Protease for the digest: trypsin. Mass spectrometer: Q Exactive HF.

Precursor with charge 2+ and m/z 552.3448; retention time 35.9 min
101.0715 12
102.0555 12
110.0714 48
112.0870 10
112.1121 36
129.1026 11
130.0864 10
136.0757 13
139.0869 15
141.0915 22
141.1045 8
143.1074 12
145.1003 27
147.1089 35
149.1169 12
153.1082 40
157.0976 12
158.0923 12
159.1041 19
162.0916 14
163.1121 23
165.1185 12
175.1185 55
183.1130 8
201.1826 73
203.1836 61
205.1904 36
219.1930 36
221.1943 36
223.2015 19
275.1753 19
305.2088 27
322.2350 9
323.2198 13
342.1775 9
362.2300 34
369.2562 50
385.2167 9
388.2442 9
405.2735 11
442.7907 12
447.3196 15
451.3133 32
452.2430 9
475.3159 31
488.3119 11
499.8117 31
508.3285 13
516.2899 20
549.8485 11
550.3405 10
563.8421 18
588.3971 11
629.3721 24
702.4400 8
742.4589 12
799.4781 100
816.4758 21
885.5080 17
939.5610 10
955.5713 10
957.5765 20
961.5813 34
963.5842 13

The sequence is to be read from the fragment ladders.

Precursor neutral mass is 1102.675 Da (m/z 552.3448, charge state 2+).

In the y series, reading runs from the C-terminus and begins at water plus a proton (19.018):
y1 175.1185: +156.1007 = R
y(n) 516.2899: +341.1714 = a stretch of undetermined residues
y(n) 629.3721: +113.0822 = L/I
y(n) 742.4589: +113.0868 = L/I
Whole peptide (MH+) minus the last y ion: 361.22 = G with the terminal +304.21

b-ion series, N-terminus onward, starting at 1.007 (a proton):
b1 362.2300: +361.2227 = G with the terminal +304.21
b2 475.3159: +113.0859 = L/I
b3 588.3971: +113.0812 = L/I
b(n) 702.4400: +114.0429 = tentatively N, or G + G
b(n) 816.4758: +114.0358 = N
Delta mass, final b ion to full peptide (MH+ minus water): 269.20 = a gap (could be L/I + R, in either order)

Given the precursor mass, the b ion at 816.4758 and the y ion at 175.1185 break bonds that are 113.10 apart: L/I

The steps fix (+304.21)-GLL<gap 114.0429>NLR, where a mass stands for residues that they leave open. Read L as L or I.

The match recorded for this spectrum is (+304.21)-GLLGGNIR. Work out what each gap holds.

The gap of 114.0429 is GG, calculated 114.043.
Total: 1102.677 Da calculated, 1102.675 Da from the precursor.

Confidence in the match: firm
Annotated peaks: y(1) (175.1185), b(1) (362.2300), b(2) (475.3159), tag ion (305.2088), y(6) (629.3721), b(6) (816.4758), y(5) (516.2899), a(2) (447.3196), y(1)-NH3 (158.0923), y(7) (742.4589), b(3) (588.3971), immonium R-NH3 (112.0870), y(3)-NH3 (385.2167), b(5) (702.4400)